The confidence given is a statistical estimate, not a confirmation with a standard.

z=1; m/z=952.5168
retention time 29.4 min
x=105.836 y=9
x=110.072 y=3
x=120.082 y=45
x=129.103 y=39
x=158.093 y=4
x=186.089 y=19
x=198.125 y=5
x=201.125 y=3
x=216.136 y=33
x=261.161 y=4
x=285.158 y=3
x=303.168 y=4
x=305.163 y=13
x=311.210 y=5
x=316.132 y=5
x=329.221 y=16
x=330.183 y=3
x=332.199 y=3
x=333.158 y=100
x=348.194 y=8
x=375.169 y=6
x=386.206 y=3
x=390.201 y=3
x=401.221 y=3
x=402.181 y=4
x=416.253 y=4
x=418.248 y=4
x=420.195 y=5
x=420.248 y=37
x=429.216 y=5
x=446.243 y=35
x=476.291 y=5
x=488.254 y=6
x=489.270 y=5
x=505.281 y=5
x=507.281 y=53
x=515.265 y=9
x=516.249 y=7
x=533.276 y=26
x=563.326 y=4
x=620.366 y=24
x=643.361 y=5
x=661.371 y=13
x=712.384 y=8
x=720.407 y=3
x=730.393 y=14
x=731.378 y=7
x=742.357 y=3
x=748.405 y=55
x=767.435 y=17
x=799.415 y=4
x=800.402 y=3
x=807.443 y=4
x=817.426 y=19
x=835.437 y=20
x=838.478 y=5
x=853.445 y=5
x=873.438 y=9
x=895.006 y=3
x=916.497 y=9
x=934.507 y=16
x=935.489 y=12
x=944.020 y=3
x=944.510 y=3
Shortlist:
1) NAFLSKSSV | 0.99
Modifications: none | Elemental formula: C42H69N11O14 | Theoretical neutral mass: 951.5025 Da | Mass error: +7.3 ppm | Explained intensity: 83% | Backbone bonds with an ion: 8 of 8 | From protein: E3 ubiquitin-protein ligase RNF213 (RNF213, Q63HN8) | Protein positions: 2663-2671 | Taxon: Homo sapiens | Order taken from the database: none
Assigned peaks: 120.082: imm(F) | 158.093: a2 | 186.089: b2 | 198.125: int SK-H2O | 201.125: int LS | 216.136: int SK | 261.161: int FL | 285.158: int SKS-H2O | 303.168: int SKS | 305.163: a3 | 311.210: int LSK-H2O | 329.221: int LSK | 330.183: int FLS-H2O | 332.199: int AFL | 333.158: b3 | 348.194: int FLS | 390.201: int SKSS | 416.253: int LSKS | 418.248: a4 | 420.248: y4 | 429.216: b4-NH3 | 446.243: b4 | 476.291: int FLSK | 489.270: y5-H2O | 505.281: a5 | 507.281: y5 | 515.265: b5-H2O | 516.249: b5-NH3 | 533.276: b5 | 620.366: y6 | 643.361: b6-H2O | 661.371: b6 | 720.407: a7 | 730.393: b7-H2O | 731.378: b7-NH3 | 748.405: b7 | 767.435: y7 | 807.443: a8 | 817.426: b8-H2O | 835.437: b8 | 838.478: y8 | 934.507: precursor-H2O | 935.489: precursor-NH3

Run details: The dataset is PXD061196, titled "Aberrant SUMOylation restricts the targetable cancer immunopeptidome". Sample origin: Homo sapiens. Cells lysed in 1% CHAPS; HLA-A/B/C complexes immunopurified with W6/32 antibody, peptides eluted with 1% TFA, C18 desalted; nano-LC-MS/MS data-dependent acquisition on Orbitrap, unspecific Byonic search with netMHCpan binding assignment. The peptides were not produced by a protease digestion step. Precursors were fragmented using HCD; instrument: Q Exactive.